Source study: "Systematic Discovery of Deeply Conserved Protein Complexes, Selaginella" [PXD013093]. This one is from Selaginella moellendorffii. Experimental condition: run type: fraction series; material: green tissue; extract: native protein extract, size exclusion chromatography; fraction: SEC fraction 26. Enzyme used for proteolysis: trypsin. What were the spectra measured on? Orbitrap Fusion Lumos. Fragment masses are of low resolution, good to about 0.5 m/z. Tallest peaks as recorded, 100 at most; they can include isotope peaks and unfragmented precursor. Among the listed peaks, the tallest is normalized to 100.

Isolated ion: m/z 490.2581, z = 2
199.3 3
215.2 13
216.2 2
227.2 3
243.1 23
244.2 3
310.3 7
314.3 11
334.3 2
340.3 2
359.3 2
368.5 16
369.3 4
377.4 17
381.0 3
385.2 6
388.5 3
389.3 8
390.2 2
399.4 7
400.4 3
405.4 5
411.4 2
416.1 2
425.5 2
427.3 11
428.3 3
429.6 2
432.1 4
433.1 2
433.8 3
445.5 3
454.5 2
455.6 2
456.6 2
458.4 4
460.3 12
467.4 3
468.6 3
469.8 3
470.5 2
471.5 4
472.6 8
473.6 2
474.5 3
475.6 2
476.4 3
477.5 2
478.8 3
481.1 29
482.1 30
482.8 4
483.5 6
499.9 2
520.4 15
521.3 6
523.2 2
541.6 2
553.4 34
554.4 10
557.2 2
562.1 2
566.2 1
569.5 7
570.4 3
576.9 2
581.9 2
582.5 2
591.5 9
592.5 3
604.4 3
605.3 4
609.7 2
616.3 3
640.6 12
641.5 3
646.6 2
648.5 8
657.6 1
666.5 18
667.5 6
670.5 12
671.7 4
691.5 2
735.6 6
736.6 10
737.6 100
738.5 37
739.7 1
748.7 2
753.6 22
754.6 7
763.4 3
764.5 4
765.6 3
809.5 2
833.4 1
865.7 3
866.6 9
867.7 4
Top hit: LEAIAGDYK
Estimated confidence: almost certain
Mods: none
Molecular formula: C44H70N10O15
Theoretical neutral mass: 978.5022 Da
Matched intensity: 45%
Cleavages seen: 5 of 8
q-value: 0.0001
Precursor neutral mass: 978.502 Da
Order taken from the database: A5-D7, Y8-K9
Peak identities:
215.2	a2
243.1	b2
310.3	y2
314.3	b3
399.4	a4
427.3	b4
428.3	b4 isotope
553.4	y5
554.4	y5 isotope
648.5	y6-H2O
666.5	y6
667.5	y6 isotope
670.5	b7
671.7	b7 isotope
737.6	y7
738.5	y7 isotope
866.6	y8
867.7	y8 isotope